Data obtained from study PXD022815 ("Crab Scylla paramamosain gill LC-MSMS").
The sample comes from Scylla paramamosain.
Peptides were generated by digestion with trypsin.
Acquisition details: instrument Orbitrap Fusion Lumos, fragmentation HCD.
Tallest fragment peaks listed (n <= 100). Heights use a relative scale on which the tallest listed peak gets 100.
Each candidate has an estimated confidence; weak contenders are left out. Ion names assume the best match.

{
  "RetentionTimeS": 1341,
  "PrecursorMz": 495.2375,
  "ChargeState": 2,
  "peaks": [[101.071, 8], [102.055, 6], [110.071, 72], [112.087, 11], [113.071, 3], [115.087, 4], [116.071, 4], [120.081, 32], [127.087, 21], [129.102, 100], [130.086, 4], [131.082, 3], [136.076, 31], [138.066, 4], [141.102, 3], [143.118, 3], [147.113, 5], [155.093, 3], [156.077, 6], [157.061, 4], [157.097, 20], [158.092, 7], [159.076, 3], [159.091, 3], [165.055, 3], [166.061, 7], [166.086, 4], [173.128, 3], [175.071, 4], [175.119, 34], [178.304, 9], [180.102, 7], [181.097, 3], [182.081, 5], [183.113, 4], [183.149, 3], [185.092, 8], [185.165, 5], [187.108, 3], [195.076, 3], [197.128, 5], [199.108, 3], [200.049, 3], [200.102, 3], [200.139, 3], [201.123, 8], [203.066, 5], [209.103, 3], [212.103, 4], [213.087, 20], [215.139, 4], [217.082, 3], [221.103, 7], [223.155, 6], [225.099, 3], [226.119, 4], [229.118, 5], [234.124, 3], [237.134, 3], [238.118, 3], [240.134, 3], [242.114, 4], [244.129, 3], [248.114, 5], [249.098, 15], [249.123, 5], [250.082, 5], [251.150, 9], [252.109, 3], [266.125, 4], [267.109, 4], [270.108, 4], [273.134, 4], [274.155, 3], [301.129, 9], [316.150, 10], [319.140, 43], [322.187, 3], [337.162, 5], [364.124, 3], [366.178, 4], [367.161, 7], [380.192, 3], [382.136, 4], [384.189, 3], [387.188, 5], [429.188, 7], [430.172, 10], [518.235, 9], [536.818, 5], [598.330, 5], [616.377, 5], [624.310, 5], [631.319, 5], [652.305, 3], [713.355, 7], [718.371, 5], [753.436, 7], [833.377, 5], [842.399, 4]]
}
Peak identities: 101.07 [immonium Q]; 110.07 [immonium H]; 129.10 [a2]; 136.08 [immonium Y]; 157.10 [b2]; 182.08 [y1]; 226.12 [b3-H2O]; 244.13 [b3]; 301.13 [y2-H2O]; 316.15 [SDL internal]; 319.14 [y2]; 337.16 [AQH internal]; 387.19 [SDLA internal]; 429.19 [y3-H2O]; 430.17 [y3-NH3]; 518.24 [y4]; 631.32 [y5]; 833.38 [y7]
Matches: {"GVSDLAQHY": "firm, 99%"}
Modifications: none
Calculated monoisotopic mass: 988.4614 Da
Mass error: -1.0 ppm
Matched intensity: 43%
Measured neutral mass: 988.460 Da
Peptide ends: one end was not made by the enzyme